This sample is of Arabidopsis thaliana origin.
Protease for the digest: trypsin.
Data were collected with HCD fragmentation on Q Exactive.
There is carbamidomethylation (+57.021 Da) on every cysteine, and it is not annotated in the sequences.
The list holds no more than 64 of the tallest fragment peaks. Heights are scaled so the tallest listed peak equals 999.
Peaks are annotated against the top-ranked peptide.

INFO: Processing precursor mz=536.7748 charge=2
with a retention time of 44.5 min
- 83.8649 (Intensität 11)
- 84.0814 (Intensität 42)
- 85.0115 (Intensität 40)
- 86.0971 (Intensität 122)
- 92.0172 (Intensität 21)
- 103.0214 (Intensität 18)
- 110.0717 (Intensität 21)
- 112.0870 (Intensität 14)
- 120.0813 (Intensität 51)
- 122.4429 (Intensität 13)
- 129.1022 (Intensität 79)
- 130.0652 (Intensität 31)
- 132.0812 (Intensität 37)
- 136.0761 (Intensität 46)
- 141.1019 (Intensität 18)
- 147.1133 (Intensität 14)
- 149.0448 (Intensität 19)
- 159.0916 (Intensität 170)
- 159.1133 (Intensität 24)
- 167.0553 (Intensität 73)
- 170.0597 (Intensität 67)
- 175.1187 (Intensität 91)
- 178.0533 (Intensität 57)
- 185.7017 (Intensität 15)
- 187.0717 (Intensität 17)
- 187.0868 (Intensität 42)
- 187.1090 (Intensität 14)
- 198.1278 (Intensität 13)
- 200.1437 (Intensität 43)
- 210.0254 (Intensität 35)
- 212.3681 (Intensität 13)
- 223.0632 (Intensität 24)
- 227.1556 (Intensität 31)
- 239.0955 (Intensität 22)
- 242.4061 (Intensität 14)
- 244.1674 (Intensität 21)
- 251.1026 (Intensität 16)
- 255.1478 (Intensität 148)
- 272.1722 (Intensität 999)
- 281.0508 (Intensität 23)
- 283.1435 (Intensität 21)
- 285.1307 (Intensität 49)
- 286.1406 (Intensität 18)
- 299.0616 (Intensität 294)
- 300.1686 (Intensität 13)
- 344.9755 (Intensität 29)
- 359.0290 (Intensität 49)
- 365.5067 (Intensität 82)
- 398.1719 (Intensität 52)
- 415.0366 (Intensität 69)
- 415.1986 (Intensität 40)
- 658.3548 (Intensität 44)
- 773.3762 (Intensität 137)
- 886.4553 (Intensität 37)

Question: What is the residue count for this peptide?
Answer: Residue count: 9.

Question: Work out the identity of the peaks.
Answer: 175.1187 y1; 272.1722 y2; 658.3548 y6; 773.3762 y7; 886.4553 y8; 300.1686 b2; 415.1986 b3; 255.1478 y2-NH3; 187.0717 int. DA; 86.0971 immonium L/I; 112.0870 immonium R-NH3; 159.0916 immonium W

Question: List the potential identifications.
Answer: WIDALSDPR
Match confidence: secure
Other possibilities: nothing close

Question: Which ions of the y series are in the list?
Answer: y1, y2, y6, y7 and y8.

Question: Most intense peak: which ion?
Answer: The ion observed at m/z 272.1722 is y2. It represents the last 2 residues (PR), charge 1+.

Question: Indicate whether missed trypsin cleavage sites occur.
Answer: It has none.

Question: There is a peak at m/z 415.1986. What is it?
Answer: The ion b3 accounts for m/z 415.1986: the first 3 residues (WID), charge 1+.